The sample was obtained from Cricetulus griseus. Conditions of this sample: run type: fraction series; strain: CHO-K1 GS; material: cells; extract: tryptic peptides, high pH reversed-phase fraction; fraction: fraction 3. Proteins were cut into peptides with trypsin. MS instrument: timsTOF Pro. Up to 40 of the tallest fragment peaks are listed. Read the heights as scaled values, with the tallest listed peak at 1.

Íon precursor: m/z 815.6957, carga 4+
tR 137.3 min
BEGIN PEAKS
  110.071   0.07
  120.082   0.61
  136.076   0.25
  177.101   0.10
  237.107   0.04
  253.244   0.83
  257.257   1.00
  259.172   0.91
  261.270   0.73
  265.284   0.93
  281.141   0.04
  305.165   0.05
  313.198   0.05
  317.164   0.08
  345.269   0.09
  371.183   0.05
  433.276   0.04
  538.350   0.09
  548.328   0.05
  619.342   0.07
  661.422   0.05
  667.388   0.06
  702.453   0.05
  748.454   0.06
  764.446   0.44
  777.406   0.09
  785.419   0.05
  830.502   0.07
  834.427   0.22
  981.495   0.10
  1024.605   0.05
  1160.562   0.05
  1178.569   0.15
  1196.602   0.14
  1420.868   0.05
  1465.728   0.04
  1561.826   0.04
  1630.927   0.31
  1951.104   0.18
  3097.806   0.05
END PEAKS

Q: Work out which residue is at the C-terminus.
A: That is lysine (K).

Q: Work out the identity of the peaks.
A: 120.082 = immonium F, 136.076 = immonium Y, 433.276 = b1, 538.350 = y2, 619.342 = b3, 661.422 = internal LDK[TMTpro], 667.388 = y3, 748.454 = internal SLDK[TMTpro], 764.446 = y4, 777.406 = b5, 834.427 = b6, 981.495 = b7, 1178.569 = b9-H2O, 1196.602 = b9, 1951.104 = y11

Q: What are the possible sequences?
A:
#1 [TMTpro]-QADGTGFQSIYSLDK[TMTpro]LYPESK[TMTpro]: near certain

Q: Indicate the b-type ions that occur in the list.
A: b1, b3, b5, b6, b7 and b9.

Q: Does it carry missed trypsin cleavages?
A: 1, namely after K15.